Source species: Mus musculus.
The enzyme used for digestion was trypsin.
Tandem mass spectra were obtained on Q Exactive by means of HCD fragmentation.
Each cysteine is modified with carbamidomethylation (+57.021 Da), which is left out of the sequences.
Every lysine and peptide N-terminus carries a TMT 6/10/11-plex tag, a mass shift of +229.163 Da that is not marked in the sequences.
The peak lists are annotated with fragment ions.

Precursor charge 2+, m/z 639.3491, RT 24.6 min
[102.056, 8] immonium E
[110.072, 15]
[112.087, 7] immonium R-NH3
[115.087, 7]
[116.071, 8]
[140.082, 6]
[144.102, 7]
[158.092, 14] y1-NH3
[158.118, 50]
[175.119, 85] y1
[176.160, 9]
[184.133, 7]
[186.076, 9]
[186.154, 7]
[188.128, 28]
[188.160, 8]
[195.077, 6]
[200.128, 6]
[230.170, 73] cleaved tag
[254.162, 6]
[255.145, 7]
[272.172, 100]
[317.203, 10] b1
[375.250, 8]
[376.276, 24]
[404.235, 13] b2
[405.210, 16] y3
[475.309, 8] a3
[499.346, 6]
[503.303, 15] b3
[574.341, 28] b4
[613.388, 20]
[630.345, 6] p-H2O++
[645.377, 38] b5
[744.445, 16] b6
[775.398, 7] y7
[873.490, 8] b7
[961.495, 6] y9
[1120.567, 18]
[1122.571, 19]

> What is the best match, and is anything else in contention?
SSVAAVETER, 0.99

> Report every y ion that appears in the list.
y1, y3, y7 and y9.